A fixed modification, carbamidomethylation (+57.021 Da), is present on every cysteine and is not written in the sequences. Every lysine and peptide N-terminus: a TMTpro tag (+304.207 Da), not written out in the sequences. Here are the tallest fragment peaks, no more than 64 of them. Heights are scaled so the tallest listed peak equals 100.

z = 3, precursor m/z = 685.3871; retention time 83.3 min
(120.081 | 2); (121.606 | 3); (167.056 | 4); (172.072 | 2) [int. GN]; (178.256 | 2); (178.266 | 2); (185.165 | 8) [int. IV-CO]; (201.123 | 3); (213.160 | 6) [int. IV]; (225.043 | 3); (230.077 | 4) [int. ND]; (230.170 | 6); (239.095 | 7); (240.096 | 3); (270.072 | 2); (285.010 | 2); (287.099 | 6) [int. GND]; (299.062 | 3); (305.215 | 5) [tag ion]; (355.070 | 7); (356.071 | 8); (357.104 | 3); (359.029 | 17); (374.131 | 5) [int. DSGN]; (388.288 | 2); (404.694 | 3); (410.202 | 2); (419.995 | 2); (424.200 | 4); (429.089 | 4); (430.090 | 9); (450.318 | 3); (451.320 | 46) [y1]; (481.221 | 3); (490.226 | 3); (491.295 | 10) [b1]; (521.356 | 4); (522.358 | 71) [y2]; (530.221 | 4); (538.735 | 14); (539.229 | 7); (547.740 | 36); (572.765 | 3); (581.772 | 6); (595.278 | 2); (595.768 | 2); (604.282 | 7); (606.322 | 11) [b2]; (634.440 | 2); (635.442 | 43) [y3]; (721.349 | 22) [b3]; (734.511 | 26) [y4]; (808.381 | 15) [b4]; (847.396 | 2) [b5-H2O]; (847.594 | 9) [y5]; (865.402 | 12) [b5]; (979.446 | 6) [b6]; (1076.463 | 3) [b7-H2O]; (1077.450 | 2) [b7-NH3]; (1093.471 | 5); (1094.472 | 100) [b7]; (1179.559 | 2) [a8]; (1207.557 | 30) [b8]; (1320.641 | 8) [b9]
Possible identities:
1. WDDSGNDIIVLAK (confidence 0.99)
Formula: C80[13C]14H150N18[15N]4O28 | Theoretical neutral mass: 2053.1341 Da | Explained intensity: 69% | Bonds covered: 12 of 12 | Neutral mass: 2053.139 Da

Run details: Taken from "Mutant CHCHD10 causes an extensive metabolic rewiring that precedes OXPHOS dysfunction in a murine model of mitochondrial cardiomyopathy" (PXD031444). The sample was taken from Mus musculus. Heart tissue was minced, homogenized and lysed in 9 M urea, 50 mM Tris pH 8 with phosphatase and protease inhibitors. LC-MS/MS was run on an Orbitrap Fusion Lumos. Conditions of this sample: material: heart. Proteolysis was carried out with trypsin. Data were collected with HCD fragmentation on Orbitrap Fusion Lumos.